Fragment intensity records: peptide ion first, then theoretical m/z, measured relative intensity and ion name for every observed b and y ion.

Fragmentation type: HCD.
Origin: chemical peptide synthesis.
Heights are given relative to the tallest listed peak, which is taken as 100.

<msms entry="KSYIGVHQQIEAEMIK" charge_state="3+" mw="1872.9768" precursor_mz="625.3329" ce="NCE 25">
<mz_array>147.113 613.814 691.858 742.381 748.401 807.901 829.932 873.448</mz_array>
<intensity_array>22 11 11 22 11 11 33 100</intensity_array>
<label>"y1" "y10^2" "y12^2" "b13^2" "y13^2" "b14^2" "y14^2" "y15^2"</label>
</msms>

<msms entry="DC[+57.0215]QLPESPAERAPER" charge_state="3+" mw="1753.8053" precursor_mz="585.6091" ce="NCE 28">
<mz_array>175.119 276.065 404.123 463.246 506.762 517.208 571.283 619.810 676.352 740.381</mz_array>
<intensity_array>2 9 14 1 8 5 2 100 22 19</intensity_array>
<label>"y1" "b2" "b3" "y8^2" "y9^2" "b4" "y10^2" "y11^2" "y12^2" "y13^2"</label>
</msms>

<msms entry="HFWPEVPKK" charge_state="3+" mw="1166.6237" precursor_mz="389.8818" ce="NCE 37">
<mz_array>147.113 186.634 236.111 275.208 284.637 285.135 372.261 471.214 471.329 568.267 600.372 697.309 697.424</mz_array>
<intensity_array>25 8 6 39 2 95 76 100 11 3 2 8 1</intensity_array>
<label>"y1" "y3^2" "b3^2" "y2" "b4^2" "b2" "y3" "b3" "y4" "b4" "y5" "b5" "y6"</label>
</msms>

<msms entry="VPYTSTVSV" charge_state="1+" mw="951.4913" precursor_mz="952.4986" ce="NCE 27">
<mz_array>197.128 205.118 304.187 360.192 405.234 461.239 492.266 548.271 593.314 649.319 748.388 835.420 853.430</mz_array>
<intensity_array>14 3 2 18 1 36 3 23 9 83 100 37 33</intensity_array>
<label>"b2" "y2" "y3" "b3" "y4" "b4" "y5" "b5" "y6" "b6" "b7" "b8" "y8"</label>
</msms>